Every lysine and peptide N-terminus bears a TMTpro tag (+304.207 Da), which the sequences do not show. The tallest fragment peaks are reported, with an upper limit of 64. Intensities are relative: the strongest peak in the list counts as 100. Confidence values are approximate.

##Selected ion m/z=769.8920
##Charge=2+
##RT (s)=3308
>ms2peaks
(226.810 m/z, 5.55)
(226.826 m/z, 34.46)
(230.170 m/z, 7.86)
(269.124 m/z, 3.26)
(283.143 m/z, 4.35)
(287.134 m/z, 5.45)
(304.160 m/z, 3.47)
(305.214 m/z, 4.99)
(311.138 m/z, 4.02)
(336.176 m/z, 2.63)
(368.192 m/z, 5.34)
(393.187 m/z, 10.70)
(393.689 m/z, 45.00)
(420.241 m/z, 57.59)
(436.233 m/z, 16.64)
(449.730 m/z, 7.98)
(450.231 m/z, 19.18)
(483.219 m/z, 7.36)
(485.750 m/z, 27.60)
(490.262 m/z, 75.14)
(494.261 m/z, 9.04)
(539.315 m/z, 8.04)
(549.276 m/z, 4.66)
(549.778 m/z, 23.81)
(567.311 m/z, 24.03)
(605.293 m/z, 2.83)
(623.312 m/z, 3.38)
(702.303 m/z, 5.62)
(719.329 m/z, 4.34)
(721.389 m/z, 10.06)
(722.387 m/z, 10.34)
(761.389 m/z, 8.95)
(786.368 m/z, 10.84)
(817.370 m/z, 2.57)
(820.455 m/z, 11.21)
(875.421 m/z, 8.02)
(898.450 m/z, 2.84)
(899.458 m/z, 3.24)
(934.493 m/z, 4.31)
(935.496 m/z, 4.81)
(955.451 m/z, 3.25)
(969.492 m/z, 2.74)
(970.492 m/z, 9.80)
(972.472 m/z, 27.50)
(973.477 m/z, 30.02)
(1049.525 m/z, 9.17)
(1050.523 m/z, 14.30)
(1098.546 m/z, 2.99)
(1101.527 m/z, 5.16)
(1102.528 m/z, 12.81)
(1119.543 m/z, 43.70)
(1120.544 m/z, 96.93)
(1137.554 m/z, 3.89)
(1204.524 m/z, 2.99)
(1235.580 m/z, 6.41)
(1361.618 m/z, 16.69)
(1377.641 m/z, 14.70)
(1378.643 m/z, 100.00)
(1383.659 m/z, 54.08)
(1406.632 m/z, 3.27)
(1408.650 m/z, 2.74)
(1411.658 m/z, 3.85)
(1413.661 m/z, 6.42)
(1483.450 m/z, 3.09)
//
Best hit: DFPGVNDSVER - 99%
Precursor mass error: -0.2 ppm; Matched intensity: 39%; Cleavages seen: 8 of 10; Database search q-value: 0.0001; Protein: Sigma factor sigB regulation protein rsbU (rsbU, Q6MKI6); Residues: 573-583; Order taken from the database: S8-V9, E10-R11
Explained peaks: 287.13 is y2-NH3, 304.16 is y2, 305.21 is whole tag, 368.19 is PGVN internal, 420.24 is b1, 483.22 is PGVND internal, 490.26 is y4, 539.32 is a2, 567.31 is b2, 605.29 is y5, 702.30 is y6-NH3, 719.33 is y6, 721.39 is b4, 761.39 is prec-NH3^2, 820.46 is b5, 875.42 is y8, 934.49 is b6, 935.50 is b6 isotope, 955.45 is y9-NH3, 972.47 is y9, 973.48 is y9 isotope, 1049.53 is b7, 1101.53 is y10-H2O, 1102.53 is y10-NH3, 1119.54 is y10
Probable co-eluting peptide: NHDDIAQFYN (2+), giving 786.37 is b4, 899.46 is b5, 970.49 is b6, 1098.55 is b7

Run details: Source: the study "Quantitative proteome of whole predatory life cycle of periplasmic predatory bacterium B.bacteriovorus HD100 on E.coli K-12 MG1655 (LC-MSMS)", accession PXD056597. The material is from Bdellovibrio bacteriovorus HD100. Sample conditions: strain: HD100 and K-12 MG1655; material: cell pellet; genotype: wild type; medium: Ca/HEPES buffer. The digestion used trypsin. MS used: Orbitrap Fusion Lumos.